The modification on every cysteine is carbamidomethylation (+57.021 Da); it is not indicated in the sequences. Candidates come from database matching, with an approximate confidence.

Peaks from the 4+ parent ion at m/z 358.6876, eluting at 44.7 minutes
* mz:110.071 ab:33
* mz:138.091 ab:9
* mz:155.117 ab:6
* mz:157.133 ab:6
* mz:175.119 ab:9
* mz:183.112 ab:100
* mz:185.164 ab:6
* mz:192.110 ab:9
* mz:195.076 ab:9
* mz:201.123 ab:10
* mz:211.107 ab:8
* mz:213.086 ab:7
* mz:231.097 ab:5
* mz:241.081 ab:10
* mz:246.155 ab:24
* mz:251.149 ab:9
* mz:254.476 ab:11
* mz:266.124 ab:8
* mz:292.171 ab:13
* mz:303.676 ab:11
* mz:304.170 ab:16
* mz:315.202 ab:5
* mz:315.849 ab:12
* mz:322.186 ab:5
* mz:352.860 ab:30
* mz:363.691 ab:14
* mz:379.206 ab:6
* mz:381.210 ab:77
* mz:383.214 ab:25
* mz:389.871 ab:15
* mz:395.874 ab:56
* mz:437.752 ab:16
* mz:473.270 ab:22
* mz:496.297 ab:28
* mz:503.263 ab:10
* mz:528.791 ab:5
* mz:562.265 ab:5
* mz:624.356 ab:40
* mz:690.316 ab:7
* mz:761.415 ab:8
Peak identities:
110.07 → imm H
175.12 → y1
192.11 → y3++
201.12 → a2
211.11 → b2-H2O
246.16 → y2
251.15 → LH internal
254.48 → y6+++
266.12 → HQ internal
292.17 → y7+++
304.17 → y5-NH3++
315.85 → y8+++
322.19 → ALH internal
379.21 → LHQ internal
381.21 → y6++
383.21 → y3
437.75 → y7++
473.27 → y8++
496.30 → y4
528.79 → y9-H2O++
624.36 → y5
761.42 → y6
Hits:
1. Q(deam)VEEALHQLHAR | 98%
Mods: deamidation on Q1 | Formula: C61H98N20O20 | Mass error: -3.7 ppm | Intensity explained: 56% | Neutral mass: 1430.721 Da | Order not shown by the fragments: Q1-E4

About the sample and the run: Sample organism: Homo sapiens. Digested with trypsin. These are HCD spectra.